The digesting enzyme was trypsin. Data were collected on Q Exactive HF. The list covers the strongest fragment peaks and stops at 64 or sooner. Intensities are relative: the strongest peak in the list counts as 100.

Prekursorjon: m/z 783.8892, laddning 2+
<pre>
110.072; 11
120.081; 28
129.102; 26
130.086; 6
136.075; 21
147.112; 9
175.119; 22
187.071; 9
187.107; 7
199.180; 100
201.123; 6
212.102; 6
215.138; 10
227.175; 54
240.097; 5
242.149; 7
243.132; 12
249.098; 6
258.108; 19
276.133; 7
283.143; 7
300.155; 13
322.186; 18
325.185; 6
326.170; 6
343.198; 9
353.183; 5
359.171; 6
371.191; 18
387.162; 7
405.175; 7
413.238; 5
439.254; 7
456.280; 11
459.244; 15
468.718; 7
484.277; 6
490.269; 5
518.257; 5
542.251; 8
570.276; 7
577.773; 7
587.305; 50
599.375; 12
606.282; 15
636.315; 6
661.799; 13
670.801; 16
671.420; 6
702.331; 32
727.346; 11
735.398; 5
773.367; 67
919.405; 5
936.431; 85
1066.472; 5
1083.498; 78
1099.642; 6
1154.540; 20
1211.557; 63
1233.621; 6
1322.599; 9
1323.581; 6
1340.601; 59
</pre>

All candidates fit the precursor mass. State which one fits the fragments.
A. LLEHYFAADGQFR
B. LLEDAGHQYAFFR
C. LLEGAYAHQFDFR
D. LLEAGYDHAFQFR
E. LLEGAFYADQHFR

E, which is LLEGAFYADQHFR. In terms of matched b and y ions, the counts are 8 for A, 8 for B, 14 for C, 11 for D and 20 for E.

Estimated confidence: very high
Annotation:
- 199.18: a2
- 936.43: y7
- 1083.50: y8
- 773.37: y6
- 1211.56: y10
- 1340.60: y11
- 227.18: b2
- 587.31: y4
- 702.33: y5
- 120.08: immonium F
- 175.12: y1
- 136.08: immonium Y
- 1154.54: y9
- 258.11: EGA internal
- 371.19: LEGA internal
- 322.19: y2
- 670.80: y11^2
- 459.24: y3
- 606.28: y10^2
- 661.80: y11-H2O^2
- 300.16: LEG internal
- 243.13: LE internal
- 727.35: y12^2
- 456.28: a5
- 110.07: immonium H
- 215.14: LE-CO internal
- 187.07: EG internal
- 1322.60: y11-H2O
- 542.25: y8^2
- 577.77: y9^2
- 468.72: y7^2
- 276.13: GAF internal
- 405.18: EGAF internal
- 570.28: y4-NH3
- 1323.58: y11-NH3
- 484.28: b5
- 919.41: y7-NH3
- 240.10: EGA-H2O internal
- 1066.47: y8-NH3
- 413.24: b4